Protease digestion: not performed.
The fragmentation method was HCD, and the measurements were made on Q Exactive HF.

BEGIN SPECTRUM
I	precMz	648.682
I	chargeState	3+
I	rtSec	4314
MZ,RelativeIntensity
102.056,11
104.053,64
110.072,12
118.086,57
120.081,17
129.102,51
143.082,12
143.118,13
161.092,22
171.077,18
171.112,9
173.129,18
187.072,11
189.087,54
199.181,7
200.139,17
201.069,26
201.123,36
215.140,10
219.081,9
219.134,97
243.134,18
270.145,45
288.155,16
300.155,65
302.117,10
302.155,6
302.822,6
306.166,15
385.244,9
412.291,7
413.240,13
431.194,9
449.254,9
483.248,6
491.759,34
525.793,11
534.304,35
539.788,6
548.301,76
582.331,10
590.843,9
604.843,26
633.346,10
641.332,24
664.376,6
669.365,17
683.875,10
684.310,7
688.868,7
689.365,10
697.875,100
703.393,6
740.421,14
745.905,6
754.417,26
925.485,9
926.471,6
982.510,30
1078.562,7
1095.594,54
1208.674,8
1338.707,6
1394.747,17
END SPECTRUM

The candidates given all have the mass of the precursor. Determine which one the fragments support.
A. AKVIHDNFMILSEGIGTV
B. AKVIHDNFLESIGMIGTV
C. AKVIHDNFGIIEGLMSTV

Which one? C, AKVIHDNFGIIEGLMSTV.

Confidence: high
Fragment assignments: y1 118.086 | y2 219.134 | y3 306.166 | b2 200.139 | b4 412.291 | b6 664.376 | b8 925.485 | b9 982.510 | b9++ 491.759 | b10 1095.594 | b10++ 548.301 | b11 1208.674 | b11++ 604.843 | b12++ 669.365 | b13 1394.747 | b13++ 697.875 | b14++ 754.417 | y2-H2O 201.123 | y3-H2O 288.155 | b9-NH3++ 483.248 | b10-NH3 1078.562 | b10-NH3++ 539.788 | b13-H2O++ 688.868 | b13-NH3++ 689.365 | b14-NH3++ 745.905 | internal GI-CO 143.118 | internal ST-CO 161.092 | internal ST-H2O 171.077 | internal GI 171.112 | internal EG 187.072 | internal ST 189.087 | internal MS-H2O 201.069 | internal IE-CO 215.140 | internal MS 219.081 | internal IE 243.134 | internal IEG 300.155 | internal GLM 302.155 | internal GIIE 413.240 | internal EGLM 431.194 | imm(E) 102.056 | imm(M) 104.053 | imm(H) 110.072 | imm(F) 120.081